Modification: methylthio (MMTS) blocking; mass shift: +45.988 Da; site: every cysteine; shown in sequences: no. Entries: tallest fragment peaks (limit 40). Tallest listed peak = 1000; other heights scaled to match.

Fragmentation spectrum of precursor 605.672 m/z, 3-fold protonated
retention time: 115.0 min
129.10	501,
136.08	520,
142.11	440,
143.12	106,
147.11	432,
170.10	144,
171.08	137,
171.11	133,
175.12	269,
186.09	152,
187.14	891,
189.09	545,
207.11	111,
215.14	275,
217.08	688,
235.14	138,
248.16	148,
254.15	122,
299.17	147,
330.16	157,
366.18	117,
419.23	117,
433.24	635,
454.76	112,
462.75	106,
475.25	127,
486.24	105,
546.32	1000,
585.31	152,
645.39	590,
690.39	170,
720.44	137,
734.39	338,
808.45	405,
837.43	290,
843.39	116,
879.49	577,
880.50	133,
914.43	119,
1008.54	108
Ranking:
1) SELLKHEVAYVLGQTK 99%
Modifications: none
Calculated mass: 1813.9938 Da
Cleavages seen: 10 of 15
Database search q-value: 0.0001
Organism: Saccharomyces cerevisiae
Precursor neutral mass: 1813.994 Da
Order taken from the database: S1-E2, L4-E7, G13-Q14
What each peak is:
546.32  y5
217.08  b2
433.24  y4
645.39  y6
879.49  y8
189.09  a2
136.08  imm. Y
129.10  y1-H2O
147.11  y1
808.45  y7
690.39  b6-H2O
330.16  b3
186.09  internal GQ
248.16  y2
299.17  internal LGQ
171.11  internal VA
366.18  internal HEV
419.23  b7++
143.12  internal VA-CO

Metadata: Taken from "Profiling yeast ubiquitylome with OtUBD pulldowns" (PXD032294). Biological source: Saccharomyces cerevisiae. Sample details: material: whole cell lysate, affinity pulldown eluate; medium: YPD; time: mid-exponential phase. The sample was digested using trypsin. Source instrument: Q Exactive.